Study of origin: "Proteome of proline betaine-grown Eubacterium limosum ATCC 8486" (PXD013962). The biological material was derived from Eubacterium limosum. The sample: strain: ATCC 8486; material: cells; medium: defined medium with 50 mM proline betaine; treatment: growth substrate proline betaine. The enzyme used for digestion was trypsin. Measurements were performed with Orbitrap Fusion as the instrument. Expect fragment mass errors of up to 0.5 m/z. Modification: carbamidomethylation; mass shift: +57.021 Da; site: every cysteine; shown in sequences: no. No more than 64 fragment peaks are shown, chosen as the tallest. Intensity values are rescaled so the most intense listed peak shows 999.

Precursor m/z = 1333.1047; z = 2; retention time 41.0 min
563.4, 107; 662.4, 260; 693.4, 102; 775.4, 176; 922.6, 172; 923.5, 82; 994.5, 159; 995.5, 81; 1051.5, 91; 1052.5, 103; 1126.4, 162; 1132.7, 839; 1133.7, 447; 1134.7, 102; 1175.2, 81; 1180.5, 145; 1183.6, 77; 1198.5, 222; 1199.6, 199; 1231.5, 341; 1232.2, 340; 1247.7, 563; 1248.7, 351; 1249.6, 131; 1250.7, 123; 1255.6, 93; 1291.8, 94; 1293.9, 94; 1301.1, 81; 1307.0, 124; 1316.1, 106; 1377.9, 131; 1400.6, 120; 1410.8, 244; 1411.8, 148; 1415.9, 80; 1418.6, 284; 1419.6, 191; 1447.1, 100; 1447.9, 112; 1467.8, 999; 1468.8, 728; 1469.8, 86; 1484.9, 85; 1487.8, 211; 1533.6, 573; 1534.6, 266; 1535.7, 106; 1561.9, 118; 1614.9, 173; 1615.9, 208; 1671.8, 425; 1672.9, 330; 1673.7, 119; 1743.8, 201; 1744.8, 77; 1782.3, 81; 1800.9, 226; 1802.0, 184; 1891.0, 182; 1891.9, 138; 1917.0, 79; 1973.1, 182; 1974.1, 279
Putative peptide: IADDFMGDEGFGYDPLFIVEETGK
Confidence: 99%
Mass error: +0.3 ppm; Taxon: Eubacterium limosum; Precursor neutral mass: 2664.195 Da; Order not shown by the fragments: I1-D3, D4-F5, G7-D8, P15-L16, E20-K24
Peak assignments: 1467.8 = y13, 1132.7 = y10, 1468.8 = y13 isotope, 1533.6 = b14, 1247.7 = y11, 1133.7 = y10 isotope, 1671.8 = y15, 1248.7 = y11 isotope, 1232.2 = y22-H2O^2+, 1672.9 = y15 isotope, 1418.6 = b13, 1534.6 = b14 isotope, 662.4 = y6, 1410.8 = y12, 1800.9 = y16, 1198.5 = b11, 1615.9 = y14 isotope, 1743.8 = b16, 1199.6 = b11 isotope, 1419.6 = b13 isotope, 1802.0 = y16 isotope, 1973.1 = y18, 775.4 = y7, 1614.9 = y14, 922.6 = y8, 994.5 = b9, 1411.8 = y12 isotope, 1180.5 = b11-H2O, 1400.6 = b13-H2O, 563.4 = y5, 1052.5 = y19^2+, 693.4 = b6, 1255.6 = b12, 1051.5 = b10, 923.5 = y8 isotope, 995.5 = b9 isotope, 1744.8 = b16 isotope, 1183.6 = y21^2+